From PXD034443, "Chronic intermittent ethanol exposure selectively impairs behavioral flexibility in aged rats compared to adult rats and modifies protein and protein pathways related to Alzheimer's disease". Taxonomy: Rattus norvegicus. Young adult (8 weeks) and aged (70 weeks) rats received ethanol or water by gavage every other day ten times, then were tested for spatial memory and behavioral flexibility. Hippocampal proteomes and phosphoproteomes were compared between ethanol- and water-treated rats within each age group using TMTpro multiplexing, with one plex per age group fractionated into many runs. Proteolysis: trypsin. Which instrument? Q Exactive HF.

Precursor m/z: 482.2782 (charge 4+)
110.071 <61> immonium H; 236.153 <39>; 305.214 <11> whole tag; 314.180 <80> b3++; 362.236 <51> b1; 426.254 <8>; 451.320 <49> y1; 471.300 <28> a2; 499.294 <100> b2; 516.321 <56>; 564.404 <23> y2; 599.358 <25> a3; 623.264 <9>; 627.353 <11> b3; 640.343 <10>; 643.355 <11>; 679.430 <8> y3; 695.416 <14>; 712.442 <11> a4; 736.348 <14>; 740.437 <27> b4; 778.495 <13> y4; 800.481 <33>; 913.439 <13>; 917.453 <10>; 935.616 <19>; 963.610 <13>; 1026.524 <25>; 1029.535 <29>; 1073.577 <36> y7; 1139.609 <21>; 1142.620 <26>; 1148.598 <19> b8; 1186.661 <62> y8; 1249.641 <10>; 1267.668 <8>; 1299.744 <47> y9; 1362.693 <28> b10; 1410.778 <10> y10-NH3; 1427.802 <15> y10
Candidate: [+304.2071]-GHQLLSADVDIK[+304.2071] with a sodium ion in place of a proton (+21.982 Da) (unlocalised), probable